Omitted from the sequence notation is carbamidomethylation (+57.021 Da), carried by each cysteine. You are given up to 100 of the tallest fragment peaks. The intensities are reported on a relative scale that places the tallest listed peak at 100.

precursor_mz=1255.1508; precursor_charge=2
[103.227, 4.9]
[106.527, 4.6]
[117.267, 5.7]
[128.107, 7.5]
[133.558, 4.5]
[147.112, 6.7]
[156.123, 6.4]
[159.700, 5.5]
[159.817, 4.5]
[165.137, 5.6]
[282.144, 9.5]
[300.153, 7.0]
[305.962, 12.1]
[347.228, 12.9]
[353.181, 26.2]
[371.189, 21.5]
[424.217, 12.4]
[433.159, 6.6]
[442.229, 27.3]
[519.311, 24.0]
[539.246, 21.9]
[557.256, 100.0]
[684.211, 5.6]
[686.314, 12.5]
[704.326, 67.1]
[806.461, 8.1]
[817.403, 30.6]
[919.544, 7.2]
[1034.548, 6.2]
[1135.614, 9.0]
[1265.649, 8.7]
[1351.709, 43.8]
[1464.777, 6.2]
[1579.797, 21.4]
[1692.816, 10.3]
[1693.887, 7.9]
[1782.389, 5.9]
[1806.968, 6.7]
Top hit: (+42.01)-LGSAADFLLDISETDLSSLTASIK
Certainty: 0.90
PTMs: acetylation on the N-terminus; Formula: C110H181N25O41; Calculated monoisotopic mass: 2508.2847 Da; Error: +0.9 ppm; Matched intensity: 83%; Backbone bonds with an ion: 15 of 23; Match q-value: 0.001; Species: Homo sapiens; Precursor neutral mass: 2508.287 Da
Assignments: {"128.107": "a1+", "147.112": "y1+", "282.144": "b3-H2O+", "300.153": "b3+", "347.228": "y3+", "353.181": "b4-H2O+", "371.189": "b4+", "424.217": "b5-H2O+", "433.159": "internal-SETD", "442.229": "b5+", "519.311": "y5+", "539.246": "b6-H2O+", "557.256": "b6+", "686.314": "b7-H2O+", "704.326": "b7+", "806.461": "y8+", "817.403": "b8+", "919.544": "y9+", "1034.548": "y19++", "1135.614": "y11+", "1351.709": "y13+", "1464.777": "y14+", "1579.797": "y15+"}

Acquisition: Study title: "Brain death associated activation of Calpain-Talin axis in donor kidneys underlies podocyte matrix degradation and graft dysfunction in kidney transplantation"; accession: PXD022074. This sample is of Homo sapiens origin. The sample: run type: fraction series; material: kidney cortex biopsy, pooled; fraction: gel slice 03. Digestion was done with trypsin. For these measurements the instrument was Q Exactive HF.